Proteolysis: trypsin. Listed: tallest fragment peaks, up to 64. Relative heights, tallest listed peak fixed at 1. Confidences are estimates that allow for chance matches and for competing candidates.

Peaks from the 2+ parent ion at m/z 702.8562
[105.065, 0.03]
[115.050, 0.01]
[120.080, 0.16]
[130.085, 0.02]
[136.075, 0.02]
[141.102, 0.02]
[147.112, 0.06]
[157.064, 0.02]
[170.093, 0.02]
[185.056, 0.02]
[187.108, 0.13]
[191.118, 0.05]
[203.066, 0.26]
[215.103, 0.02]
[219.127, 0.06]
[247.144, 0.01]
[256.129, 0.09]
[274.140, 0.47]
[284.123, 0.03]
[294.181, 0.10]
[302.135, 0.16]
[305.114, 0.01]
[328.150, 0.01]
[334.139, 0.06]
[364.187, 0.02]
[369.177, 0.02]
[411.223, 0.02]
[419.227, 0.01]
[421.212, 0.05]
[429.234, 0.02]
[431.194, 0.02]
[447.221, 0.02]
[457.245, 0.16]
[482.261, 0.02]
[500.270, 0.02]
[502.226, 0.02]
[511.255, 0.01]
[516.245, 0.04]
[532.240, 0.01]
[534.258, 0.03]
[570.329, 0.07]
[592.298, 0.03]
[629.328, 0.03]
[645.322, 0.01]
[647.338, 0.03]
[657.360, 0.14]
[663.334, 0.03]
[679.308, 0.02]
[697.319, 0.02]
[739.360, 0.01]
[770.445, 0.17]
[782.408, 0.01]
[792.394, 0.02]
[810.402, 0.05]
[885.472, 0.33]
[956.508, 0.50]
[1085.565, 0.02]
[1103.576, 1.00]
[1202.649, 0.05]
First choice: SN(deam)VFADLSLYFK (firm)
Formula: C67H97N13O20
Backbone bonds with an ion: 10 of 11
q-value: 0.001
Precursor neutral mass: 1403.698 Da
Assigned peaks:
  147.11 y1
  294.18 y2
  457.25 y3
  570.33 y4
  657.36 y5
  770.45 y6
  885.47 y7
  956.51 y8
  1103.58 y9
  1202.65 y10
  203.07 b2
  302.14 b3
  130.09 y1-17
  1085.57 y9-18
  185.06 b2-18
  284.12 b3-18
  431.19 b4-18
  502.23 b5-18
  274.14 a3
  187.11 int N(deam)V-28
  215.10 int N(deam)V
  247.14 int VF
  334.14 int FAD
  364.19 int SLY
  429.23 int DLSL
  447.22 int FADL
  511.26 int SLYF
  120.08 F immonium
  136.08 Y immonium